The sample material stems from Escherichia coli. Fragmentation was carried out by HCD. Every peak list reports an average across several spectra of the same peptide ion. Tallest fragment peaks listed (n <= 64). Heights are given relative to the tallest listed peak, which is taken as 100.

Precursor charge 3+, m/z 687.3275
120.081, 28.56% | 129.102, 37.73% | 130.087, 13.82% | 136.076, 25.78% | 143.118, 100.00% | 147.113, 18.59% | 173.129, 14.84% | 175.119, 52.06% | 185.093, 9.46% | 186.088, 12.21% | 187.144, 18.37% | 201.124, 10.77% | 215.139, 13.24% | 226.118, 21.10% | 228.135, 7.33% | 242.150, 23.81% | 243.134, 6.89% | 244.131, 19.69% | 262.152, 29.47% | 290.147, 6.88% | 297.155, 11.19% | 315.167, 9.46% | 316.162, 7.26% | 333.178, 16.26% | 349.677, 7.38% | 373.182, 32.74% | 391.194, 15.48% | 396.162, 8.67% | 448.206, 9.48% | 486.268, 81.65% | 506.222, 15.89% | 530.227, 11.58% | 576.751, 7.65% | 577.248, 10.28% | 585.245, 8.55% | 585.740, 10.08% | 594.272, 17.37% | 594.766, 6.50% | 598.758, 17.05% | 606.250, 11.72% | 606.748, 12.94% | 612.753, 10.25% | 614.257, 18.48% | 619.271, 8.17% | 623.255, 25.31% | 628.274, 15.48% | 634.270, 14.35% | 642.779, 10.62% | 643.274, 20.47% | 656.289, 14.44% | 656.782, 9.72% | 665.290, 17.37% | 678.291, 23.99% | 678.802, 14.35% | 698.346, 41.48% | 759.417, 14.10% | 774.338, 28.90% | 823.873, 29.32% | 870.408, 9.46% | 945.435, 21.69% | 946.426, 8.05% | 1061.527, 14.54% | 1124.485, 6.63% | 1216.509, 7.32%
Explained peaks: 147.113 -> y1; 333.178 -> y3; 448.206 -> y4; 577.248 -> y5; 870.408 -> y7; 774.338 -> y13++; 823.873 -> y14++; 945.435 -> y17++; 228.135 -> b3; 315.167 -> b4; 129.102 -> y1-H2O; 130.087 -> y1-NH3; 244.131 -> y2-H2O; 297.155 -> b4-H2O; 143.118 -> a2; 136.076 -> Imm-Y
Call: GIGSVVANYDVDRHEDADK, probability 0.99
Calculated monoisotopic mass: 2058.9607 Da | Organism: Escherichia coli | Stretches of unproven order: G1-I2, A7-D12, R13-H14, A17-D18